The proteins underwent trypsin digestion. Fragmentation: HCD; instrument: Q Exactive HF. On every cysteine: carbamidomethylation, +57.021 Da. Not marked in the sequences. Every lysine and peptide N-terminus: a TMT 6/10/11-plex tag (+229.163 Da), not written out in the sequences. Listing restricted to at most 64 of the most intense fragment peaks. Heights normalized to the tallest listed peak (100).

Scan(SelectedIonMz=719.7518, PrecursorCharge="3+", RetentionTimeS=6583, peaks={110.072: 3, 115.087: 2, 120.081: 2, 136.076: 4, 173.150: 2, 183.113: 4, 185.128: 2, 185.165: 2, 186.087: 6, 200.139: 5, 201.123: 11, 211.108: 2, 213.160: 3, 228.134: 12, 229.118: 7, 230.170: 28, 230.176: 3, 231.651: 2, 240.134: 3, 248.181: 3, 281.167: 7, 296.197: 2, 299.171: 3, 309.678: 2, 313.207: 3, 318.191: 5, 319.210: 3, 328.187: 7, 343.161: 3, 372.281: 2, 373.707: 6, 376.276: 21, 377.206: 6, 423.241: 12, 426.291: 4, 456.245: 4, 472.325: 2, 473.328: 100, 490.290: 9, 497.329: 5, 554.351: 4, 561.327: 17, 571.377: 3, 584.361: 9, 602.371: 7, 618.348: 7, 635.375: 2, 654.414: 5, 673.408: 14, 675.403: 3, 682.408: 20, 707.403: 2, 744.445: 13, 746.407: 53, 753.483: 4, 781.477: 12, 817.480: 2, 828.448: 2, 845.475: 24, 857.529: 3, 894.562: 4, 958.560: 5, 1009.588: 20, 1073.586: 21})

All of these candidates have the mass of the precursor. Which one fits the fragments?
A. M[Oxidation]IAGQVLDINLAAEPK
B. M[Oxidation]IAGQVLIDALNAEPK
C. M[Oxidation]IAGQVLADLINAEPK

Best fit: A
Matched b and y ions by option: 14 for A, 11 for B and 11 for C.

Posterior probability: 99%
Peak identities: internal IA at 185.128, internal VL-CO at 185.165, internal GQ at 186.087, internal QV-CO at 200.139, internal LD-CO at 201.123, internal VL at 213.160, internal QV at 228.134, internal LD at 229.118, tag ion at 230.170, internal NLA at 299.171, internal VLD at 328.187, internal DIN at 343.161, y1+ at 376.276, b1+ at 377.206, b2-CH4SO+ at 426.291, internal QVLD at 456.245, y2+ at 473.328, b2+ at 490.290, b3-CH4SO+ at 497.329, b4-CH4SO+ at 554.351, b3+ at 561.327, y3-H2O+ at 584.361, y3+ at 602.371, b4+ at 618.348, y4+ at 673.408, b5-CH4SO+ at 682.408, y5+ at 744.445, b5+ at 746.407, b6-CH4SO+ at 781.477, a6+ at 817.480, b6-NH3+ at 828.448, b6+ at 845.475, y6+ at 857.529, b7-CH4SO+ at 894.562, b7+ at 958.560, b8-CH4SO+ at 1009.588, b8+ at 1073.586